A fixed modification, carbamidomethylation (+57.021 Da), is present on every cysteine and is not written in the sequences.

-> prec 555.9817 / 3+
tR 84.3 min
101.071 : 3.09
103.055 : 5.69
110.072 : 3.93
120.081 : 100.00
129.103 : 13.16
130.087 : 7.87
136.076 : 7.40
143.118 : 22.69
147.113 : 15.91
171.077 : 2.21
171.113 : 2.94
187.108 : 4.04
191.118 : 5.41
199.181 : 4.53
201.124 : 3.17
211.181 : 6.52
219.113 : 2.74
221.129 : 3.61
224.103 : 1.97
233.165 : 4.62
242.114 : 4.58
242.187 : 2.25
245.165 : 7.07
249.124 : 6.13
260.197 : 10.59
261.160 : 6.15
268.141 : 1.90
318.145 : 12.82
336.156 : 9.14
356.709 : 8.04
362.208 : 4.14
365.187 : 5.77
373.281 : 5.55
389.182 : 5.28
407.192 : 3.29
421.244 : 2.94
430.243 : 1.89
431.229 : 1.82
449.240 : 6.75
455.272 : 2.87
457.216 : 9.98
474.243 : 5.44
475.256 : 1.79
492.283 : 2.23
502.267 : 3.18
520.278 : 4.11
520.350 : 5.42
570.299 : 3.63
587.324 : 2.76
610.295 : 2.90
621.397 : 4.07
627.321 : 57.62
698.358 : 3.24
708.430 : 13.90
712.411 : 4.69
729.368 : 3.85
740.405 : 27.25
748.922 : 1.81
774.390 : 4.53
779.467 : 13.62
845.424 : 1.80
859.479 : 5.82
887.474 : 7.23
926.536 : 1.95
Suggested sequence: GIQRGDLFASTFLIK, probability 0.99
Calculated mass: 1664.9250 Da; Precursor error: -1.0 ppm; Explained intensity: 78%; Bond coverage: 11 of 14; From protein: Rabankyrin-5 (Ankfy1, Q810B6); Organism: Mus musculus; Neutral mass: 1664.923 Da; Order not shown by the fragments: G1-I2, Q3-R4, G5-D6
Peak identities: 120.081 -> imm. F, 627.321 -> b6, 740.405 -> b7, 143.118 -> a2, 147.113 -> y1, 708.430 -> y6, 779.467 -> y7, 129.103 -> y1-H2O, 318.145 -> int(STF-H2O), 260.197 -> y2, 457.216 -> int(QRGD), 336.156 -> int(STF), 130.087 -> y1-NH3, 887.474 -> b8, 449.240 -> int(STFL), 261.160 -> int(LF), 249.124 -> int(TF), 859.479 -> a8, 373.281 -> y3, 520.350 -> y4, 191.118 -> int(FA-CO), 712.411 -> a7, 233.165 -> int(LF-CO), 362.208 -> int(TFL), 621.397 -> y5, 221.129 -> int(TF-CO), 407.192 -> int(FAST), 101.071 -> imm. Q, 171.113 -> b2, 610.295 -> b6-NH3, 455.272 -> b4, 219.113 -> int(FA), 242.187 -> y2-H2O, 926.536 -> y8

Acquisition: The sample was obtained from Mus musculus. The study measures protein turnover and expression of intestinal epithelial cell proteins in mice by in vivo stable isotope labelling over time. Five intestinal segments are compared, and germ-free mice are compared with conventionally raised mice. Conditions of this sample: fraction: SAX fraction pH 3. The peptides come from proteins digested with trypsin. Fragment ions were generated by HCD.